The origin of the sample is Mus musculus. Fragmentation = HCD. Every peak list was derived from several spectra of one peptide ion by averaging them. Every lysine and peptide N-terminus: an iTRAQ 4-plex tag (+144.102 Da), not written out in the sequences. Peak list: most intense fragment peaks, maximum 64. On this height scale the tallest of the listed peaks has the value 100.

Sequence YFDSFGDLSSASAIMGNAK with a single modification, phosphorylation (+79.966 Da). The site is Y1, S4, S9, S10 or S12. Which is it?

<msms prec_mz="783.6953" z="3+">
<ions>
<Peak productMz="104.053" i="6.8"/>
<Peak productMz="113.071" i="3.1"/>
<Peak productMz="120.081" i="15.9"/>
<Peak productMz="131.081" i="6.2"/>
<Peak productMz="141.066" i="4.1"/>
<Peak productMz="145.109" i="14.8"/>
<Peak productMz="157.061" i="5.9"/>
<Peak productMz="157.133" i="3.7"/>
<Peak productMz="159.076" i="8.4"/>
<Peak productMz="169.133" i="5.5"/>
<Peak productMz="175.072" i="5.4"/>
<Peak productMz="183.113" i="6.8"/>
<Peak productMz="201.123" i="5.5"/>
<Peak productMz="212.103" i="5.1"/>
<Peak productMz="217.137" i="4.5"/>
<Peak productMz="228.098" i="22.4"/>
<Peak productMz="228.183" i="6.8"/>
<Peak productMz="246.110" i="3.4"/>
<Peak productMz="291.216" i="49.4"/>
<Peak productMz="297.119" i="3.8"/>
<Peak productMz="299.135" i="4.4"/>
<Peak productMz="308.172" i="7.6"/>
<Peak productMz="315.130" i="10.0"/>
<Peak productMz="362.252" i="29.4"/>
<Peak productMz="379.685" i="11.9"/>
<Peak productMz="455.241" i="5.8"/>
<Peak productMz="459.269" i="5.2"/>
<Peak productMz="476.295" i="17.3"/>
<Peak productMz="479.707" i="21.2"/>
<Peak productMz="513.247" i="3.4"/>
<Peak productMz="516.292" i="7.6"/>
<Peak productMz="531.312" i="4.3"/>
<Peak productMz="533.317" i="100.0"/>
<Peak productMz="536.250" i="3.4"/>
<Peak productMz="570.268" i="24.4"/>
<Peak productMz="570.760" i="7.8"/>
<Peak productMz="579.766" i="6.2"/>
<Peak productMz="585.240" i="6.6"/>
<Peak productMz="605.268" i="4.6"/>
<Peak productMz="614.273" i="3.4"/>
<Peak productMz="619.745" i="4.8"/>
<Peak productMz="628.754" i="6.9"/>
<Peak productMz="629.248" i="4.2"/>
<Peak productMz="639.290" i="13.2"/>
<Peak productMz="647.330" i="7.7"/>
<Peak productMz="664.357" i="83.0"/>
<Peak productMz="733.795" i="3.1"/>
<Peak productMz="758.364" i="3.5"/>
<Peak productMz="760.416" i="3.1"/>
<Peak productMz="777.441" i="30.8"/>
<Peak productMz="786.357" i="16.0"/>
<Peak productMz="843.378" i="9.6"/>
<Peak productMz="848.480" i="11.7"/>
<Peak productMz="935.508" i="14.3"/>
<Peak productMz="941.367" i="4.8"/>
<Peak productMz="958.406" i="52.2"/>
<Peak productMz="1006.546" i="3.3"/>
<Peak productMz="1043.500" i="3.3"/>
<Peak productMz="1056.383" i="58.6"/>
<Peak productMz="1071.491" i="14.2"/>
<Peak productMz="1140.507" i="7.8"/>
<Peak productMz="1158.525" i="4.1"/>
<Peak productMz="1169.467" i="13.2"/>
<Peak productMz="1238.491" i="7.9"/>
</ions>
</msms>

YFDS[Phospho]FGDLSSASAIMGNAK, with S4 as the site. A fit to b1 at 308.172, b2 at 455.241 and b3 at 570.268 is obtained with S4 and not with Y1. Localization to S4 is in line with b7 at 1056.383 and b8 at 1169.467; localization to S9 is not. A fit to b7 at 1056.383 and b8 at 1169.467 is obtained with S4 and not with S10.

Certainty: near certain
Identified fragments: 291.216: y1 +K | 362.252: y2 +A | 476.295: y3 +N | 533.317: y4 +G | 664.357: y5 +M | 777.441: y6 +I | 848.480: y7 +A | 935.508: y8 +S | 1006.546: y9 +A | 308.172: b1 +Y | 455.241: b2 +F | 570.268: b3 +D | 1056.383: b7 | 1169.467: b8 +L | 459.269: y3-NH3 | 516.292: y4-NH3 | 760.416: y6-NH3 | 639.290: b4-H3PO4 | 786.357: b5-H3PO4 | 843.378: b6-H3PO4 | 958.406: b7-H3PO4 | 1071.491: b8-H3PO4 | 1158.525: b9-H3PO4 | 1238.491: b9-H2O | 131.081: internal-SA-CO | 141.066: internal-SA-H2O | 157.061: internal-SS-H2O | 159.076: internal-SA | 175.072: internal-SS | 183.113: internal-LS-H2O | 201.123: internal-LS | 228.098: internal-SSA-H2O | 246.110: internal-SSA | 104.053: M immonium | 120.081: F immonium | 145.109: whole tag